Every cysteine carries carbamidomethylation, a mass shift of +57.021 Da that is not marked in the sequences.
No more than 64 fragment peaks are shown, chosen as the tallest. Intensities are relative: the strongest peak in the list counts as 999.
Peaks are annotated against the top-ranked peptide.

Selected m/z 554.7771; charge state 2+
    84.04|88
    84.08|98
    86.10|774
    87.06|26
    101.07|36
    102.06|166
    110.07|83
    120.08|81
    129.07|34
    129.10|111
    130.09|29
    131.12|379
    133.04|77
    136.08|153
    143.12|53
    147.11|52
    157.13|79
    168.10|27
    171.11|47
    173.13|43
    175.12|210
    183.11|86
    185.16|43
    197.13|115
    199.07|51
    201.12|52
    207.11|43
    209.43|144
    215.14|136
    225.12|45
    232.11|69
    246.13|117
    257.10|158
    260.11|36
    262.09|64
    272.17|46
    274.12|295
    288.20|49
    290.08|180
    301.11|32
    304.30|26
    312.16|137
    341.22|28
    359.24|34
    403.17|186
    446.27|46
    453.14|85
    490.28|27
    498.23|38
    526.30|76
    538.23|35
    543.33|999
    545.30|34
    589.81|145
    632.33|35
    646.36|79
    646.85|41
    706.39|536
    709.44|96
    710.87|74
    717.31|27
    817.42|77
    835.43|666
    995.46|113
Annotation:
175.12,y_1
288.20,y_2
359.24,y_3
446.27,y_4
543.33,y_5
272.17,y_5++
706.39,y_6
835.43,y_7
995.46,y_8
498.23,y_8++
274.12,b_2
403.17,b_3
526.30,y_5-NH3
817.42,y_7-H2O
246.13,a_2
262.09,int(CE-CO)
290.08,int(CE)
453.14,int(CEY)
84.04,imm. E-H2O
86.10,imm. L/I
102.06,imm. E
133.04,imm. C(cam)
136.08,imm. Y
Putative peptide: LCEYPSALR - secure
Elemental formula: C48H77N13O15S; Calculated mass: 1107.5383 Da; Error: +1.2 ppm; Share of listed intensity explained: 63%; Protein: Hsp70-Hsp90 organising protein (TGGT1_252220, S7VVZ4); Protein's organism: Toxoplasma gondii; Observed mass: 1107.540 Da

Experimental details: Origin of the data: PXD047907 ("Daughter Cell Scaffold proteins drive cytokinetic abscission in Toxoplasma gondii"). This one is from Toxoplasma gondii GT1. Sample conditions: material: tachyzoites. The enzyme used for digestion was trypsin. The spectra were recorded on Q Exactive.